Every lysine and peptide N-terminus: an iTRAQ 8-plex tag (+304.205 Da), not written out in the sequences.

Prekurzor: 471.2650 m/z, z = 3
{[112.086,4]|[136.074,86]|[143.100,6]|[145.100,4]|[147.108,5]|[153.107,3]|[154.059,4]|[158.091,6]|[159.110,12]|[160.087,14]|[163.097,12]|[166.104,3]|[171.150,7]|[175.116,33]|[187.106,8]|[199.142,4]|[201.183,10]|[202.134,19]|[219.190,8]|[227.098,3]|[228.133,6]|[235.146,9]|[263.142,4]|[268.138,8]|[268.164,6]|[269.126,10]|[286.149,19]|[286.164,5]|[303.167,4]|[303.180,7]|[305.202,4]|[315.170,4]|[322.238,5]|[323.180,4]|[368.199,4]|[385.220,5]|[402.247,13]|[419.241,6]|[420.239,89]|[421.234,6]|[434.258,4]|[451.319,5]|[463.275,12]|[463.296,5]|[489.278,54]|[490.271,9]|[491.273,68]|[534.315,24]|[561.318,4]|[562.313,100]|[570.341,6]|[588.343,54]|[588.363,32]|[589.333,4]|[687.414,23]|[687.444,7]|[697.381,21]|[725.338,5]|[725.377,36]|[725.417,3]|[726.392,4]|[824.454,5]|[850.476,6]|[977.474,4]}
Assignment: DAAYVVSVQR
How sure: 99%
Modified residues: only the fixed ones
Chemical formula: C55[13C]7H102N17[15N]O19
Theoretical neutral mass: 1410.7774 Da
Cleavages seen: 9 of 9
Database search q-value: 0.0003
Protein: Glutamate dehydrogenase (TEU_05665, A0A097QTR2)
Protein positions: 399-408
Protein's organism: Thermococcus eurythermalis
Annotation:
* 112.086 = Imm-R-NH3
* 136.074 = Imm-Y
* 158.091 = y1-NH3
* 171.150 = int. VV-CO
* 175.116 = y1
* 187.106 = int. VS
* 199.142 = int. VV
* 228.133 = int. VQ
* 286.149 = y2-NH3
* 286.164 = y5-NH3++
* 303.180 = y2
* 385.220 = y3-NH3
* 402.247 = y3
* 420.239 = b1
* 463.275 = a2
* 489.278 = y4
* 491.273 = b2
* 534.315 = a3
* 562.313 = b3
* 570.341 = y5-H2O
* 588.343 = y5
* 687.414 = y6
* 697.381 = a4
* 725.377 = b4
* 824.454 = b5
* 850.476 = y7

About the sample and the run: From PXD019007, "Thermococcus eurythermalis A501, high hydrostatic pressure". Sample organism: Thermococcus eurythermalis. Protease: trypsin. Instrument | TripleTOF 5600.